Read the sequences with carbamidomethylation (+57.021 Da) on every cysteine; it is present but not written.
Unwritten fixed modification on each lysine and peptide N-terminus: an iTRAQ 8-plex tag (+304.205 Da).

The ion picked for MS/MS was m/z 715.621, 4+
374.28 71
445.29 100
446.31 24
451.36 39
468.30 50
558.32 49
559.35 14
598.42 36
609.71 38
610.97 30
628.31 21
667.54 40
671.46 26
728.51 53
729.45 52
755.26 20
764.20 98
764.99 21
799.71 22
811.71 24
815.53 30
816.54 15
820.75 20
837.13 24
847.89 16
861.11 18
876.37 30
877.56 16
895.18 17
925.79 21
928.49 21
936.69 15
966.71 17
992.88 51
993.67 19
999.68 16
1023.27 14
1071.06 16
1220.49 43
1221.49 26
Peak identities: 445.29 is y4; 764.20 is y16++; 374.28 is y3; 728.51 is y7; 992.88 is y20++; 468.30 is b1; 558.32 is y5; 1220.49 is b7; 815.53 is y8; 610.97 is b7++; 876.37 is b4; 671.46 is y6; 1221.49 is b7 iso1; 446.31 is y4 iso1; 811.71 is y17-H2O++; 837.13 is b12-H2O++; 628.31 is b2; 928.49 is y9; 820.75 is y17++; 966.71 is b15++; 877.56 is b4 iso1; 999.68 is y10; 816.54 is y8 iso1; 1023.27 is b16++; 559.35 is y5 iso1
Peptide: YCTFNDDIQGTAAVALSGLLAAQR
Confidence: 99%
Backbone bonds with an ion: 13 of 23
Protein: Malic enzyme (Me2, A0A0G2K502)
Protein positions: 287-310
Stretches of unproven order: T3-F4, N5-D7, Q9-V14, A22-R24

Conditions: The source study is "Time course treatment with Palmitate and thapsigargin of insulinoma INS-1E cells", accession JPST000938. The sample derives from Rattus rattus. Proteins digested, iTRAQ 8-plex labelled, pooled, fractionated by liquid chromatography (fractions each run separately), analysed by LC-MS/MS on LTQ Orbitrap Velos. Experimental condition: material: INS-1E insulinoma cells; strain: INS-1E. The proteins had been digested by trypsin. Instrument = LTQ Orbitrap Velos; fragmentation = CID. Fragment tolerance: 0.5 m/z.